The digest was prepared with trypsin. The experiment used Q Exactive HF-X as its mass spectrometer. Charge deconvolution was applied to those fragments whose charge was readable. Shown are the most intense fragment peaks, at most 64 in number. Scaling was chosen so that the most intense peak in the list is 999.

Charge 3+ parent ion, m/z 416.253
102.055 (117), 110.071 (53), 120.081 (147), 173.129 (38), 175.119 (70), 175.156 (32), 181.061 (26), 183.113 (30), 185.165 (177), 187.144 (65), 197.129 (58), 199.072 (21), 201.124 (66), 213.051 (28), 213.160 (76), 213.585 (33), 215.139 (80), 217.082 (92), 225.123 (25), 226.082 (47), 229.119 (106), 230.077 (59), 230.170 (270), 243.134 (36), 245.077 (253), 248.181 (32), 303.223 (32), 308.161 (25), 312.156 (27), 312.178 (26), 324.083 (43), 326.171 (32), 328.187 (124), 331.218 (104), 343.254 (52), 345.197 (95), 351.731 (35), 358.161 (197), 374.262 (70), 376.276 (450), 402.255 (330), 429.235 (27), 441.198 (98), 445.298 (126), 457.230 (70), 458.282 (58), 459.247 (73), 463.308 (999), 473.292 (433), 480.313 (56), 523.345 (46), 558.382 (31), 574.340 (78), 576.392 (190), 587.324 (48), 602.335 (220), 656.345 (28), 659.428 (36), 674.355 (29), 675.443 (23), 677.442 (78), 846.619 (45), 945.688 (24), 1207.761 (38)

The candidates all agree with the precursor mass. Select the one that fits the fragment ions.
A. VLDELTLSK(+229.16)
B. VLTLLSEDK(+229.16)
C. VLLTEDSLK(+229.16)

Option: A; peptide: VLDELTLSK(+229.16). b and y ions matched in the spectrum: 8 for A, 3 for B and 4 for C.

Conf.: very strong, 99%
Marked peaks:
- 376.28: y1
- 463.31: y2
- 576.39: y3
- 677.44: y4
- 574.34: y8^2+
- 213.16: b2
- 328.19: b3
- 457.23: b4
- 445.30: y2-H2O
- 558.38: y3-H2O
- 659.43: y4-H2O
- 185.17: a2
- 429.24: a4
- 358.16: internal LDE
- 102.06: imm(E)
- 230.17: tag ion